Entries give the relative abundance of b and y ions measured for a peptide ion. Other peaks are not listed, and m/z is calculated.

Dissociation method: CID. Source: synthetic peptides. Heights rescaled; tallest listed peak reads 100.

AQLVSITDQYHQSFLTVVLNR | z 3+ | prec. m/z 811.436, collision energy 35
289.162 / 2.0 "y2"
313.187 / 9.0 "b3"
402.246 / 4.0 "y3"
412.255 / 6.0 "b4"
499.287 / 2.0 "b5"
501.314 / 11.0 "y4"
600.383 / 5.0 "y5"
612.372 / 3.0 "b6"
657.370 / 5.0 "y11++"
701.430 / 10.0 "y6"
713.419 / 3.0 "b7"
736.362 / 3.0 "b13++"
738.902 / 8.0 "y12++"
802.931 / 9.0 "y13++"
860.444 / 14.0 "y14++"
866.439 / 7.0 "b15++"
910.968 / 35.0 "y15++"
916.963 / 6.0 "b16++"
956.505 / 2.0 "b9"
961.583 / 3.0 "y8"
966.497 / 4.0 "b17++"
967.510 / 21.0 "y16++"
1011.026 / 100.0 "y17++"
1016.031 / 4.0 "b18++"
1048.615 / 2.0 "y9"
1060.560 / 63.0 "y18++"
1072.573 / 4.0 "b19++"
1117.102 / 69.0 "y19++"
1119.568 / 3.0 "b10"
1129.594 / 1.0 "b20++"

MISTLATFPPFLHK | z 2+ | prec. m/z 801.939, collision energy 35
245.132 / 2.0 "b2"
284.172 / 5.0 "y2"
332.164 / 1.0 "b3"
397.256 / 6.0 "y3"
433.212 / 3.0 "b4"
443.253 / 3.0 "y7++"
529.295 / 2.0 "y9++"
544.324 / 2.0 "y4"
546.296 / 5.0 "b5"
585.837 / 4.0 "y10++"
617.333 / 9.0 "b6"
636.361 / 5.0 "y11++"
641.377 / 5.0 "y5"
679.877 / 13.0 "y12++"
718.380 / 5.0 "b7"
728.886 / 4.0 "b13++"
736.419 / 5.0 "y13++"
738.430 / 100.0 "y6"
865.449 / 8.0 "b8"
885.498 / 35.0 "y7"
962.502 / 1.0 "b9"
986.546 / 42.0 "y8"
1057.583 / 45.0 "y9"
1059.554 / 3.0 "b10"
1170.667 / 7.0 "y10"
1206.623 / 3.0 "b11"
1271.715 / 2.0 "y11"
1319.707 / 2.0 "b12"
1358.747 / 7.0 "y12"
1456.766 / 6.0 "b13"

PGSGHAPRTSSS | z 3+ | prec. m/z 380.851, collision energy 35
155.081 / 1.0 "b2"
193.082 / 2.0 "y2"
218.601 / 100.0 "b5++"
254.119 / 57.0 "b6++"
269.135 / 1.0 "y5++"
299.135 / 5.0 "b4"
302.646 / 9.0 "b7++"
317.661 / 25.0 "y6++"
353.180 / 21.0 "y7++"
421.709 / 2.0 "y8++"
431.220 / 2.0 "b9++"
436.194 / 40.0 "b5"
450.220 / 2.0 "y9++"
474.736 / 14.0 "b10++"
493.736 / 15.0 "y10++"
507.231 / 10.0 "b6"
518.252 / 55.0 "b11++"
522.247 / 51.0 "y11++"
537.263 / 2.0 "y5"
634.315 / 80.0 "y6"
705.353 / 13.0 "y7"